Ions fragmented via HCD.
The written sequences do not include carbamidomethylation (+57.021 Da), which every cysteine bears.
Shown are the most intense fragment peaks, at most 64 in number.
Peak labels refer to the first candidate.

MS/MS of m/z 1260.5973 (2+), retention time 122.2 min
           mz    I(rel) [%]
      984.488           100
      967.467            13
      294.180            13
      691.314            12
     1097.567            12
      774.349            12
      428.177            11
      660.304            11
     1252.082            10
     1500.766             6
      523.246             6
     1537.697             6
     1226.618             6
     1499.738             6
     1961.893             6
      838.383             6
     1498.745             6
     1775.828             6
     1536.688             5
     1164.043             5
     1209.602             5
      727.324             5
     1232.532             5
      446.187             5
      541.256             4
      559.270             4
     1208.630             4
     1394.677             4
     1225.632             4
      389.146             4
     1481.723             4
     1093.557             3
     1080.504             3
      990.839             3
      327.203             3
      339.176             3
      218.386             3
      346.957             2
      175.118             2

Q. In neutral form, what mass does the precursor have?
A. Multiplying (m/z − 1.00728) by 2 gives a neutral mass of 2519.180 Da.

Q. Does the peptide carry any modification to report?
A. No, nothing to report.

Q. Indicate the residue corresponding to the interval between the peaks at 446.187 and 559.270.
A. A gap of 113.083 fits leucine or isoleucine (L/I), residue mass 113.084.

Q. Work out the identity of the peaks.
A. {"y2": 294.180, "y4": 523.246, "y5": 660.304, "y6": 774.349, "y8": 984.488, "y9": 1097.567, "y10": 1225.632, "y12": 1498.745, "y14": 1775.828, "y16": 1961.893, "b5": 446.187, "b6": 559.270, "b14": 1536.688, "y8-NH3": 967.467, "y11-NH3": 1394.677, "y12-NH3": 1481.723, "b5-H2O": 428.177, "b6-H2O": 541.256, "b8-H2O": 727.324, "p-NH3²⁺": 1252.082, "internal PINHND": 691.314, "y12 iso1": 1499.738, "b14 iso1": 1537.697}

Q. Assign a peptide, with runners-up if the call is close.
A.
1. SETGALGENYSWQIPINHNDFK 99%